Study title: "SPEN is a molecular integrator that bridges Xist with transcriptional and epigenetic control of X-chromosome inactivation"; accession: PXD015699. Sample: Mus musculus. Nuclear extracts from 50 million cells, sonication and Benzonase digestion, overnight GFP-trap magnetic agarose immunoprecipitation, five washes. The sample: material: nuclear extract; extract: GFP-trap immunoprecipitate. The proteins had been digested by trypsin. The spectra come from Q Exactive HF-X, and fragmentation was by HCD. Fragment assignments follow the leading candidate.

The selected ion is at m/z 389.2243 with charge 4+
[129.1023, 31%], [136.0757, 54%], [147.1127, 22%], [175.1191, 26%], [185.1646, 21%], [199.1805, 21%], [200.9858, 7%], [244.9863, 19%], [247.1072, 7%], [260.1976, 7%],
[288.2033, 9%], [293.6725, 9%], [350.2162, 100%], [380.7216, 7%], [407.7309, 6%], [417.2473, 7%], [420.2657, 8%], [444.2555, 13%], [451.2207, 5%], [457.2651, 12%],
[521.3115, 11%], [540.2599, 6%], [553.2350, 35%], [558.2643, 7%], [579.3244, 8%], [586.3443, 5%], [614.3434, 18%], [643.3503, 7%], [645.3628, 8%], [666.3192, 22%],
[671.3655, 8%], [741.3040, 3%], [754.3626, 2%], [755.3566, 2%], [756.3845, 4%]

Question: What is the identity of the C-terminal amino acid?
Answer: That is arginine (R).

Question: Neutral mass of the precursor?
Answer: First m/z − 1.00728, then × 4: 1552.868 Da.

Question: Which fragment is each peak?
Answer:
y1 +R 175.12
y4 +PAT 444.26
y6^2 +VR 350.22
y7^2 +D 407.73
y8^2 +V 457.27
y9^2 +K 521.31
y11^2 +GE 614.34
y12^2 +N 671.37
a2 185.16

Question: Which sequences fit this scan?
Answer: VLNGEKVDVRPATR (confidence 0.99)

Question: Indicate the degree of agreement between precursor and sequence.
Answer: From the calculated m/z, 389.2244, an error of -0.3 ppm follows.

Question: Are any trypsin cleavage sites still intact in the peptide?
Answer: 1; cleavage was missed after K6.

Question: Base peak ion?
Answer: Assignment for m/z 350.2162: y6^2, i.e. the last 6 residues (VRPATR), charge 2+.

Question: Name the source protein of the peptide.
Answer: Cleavage and polyadenylation specificity factor subunit 7 (Cpsf7, Q8BTV2), residues 149 to 162.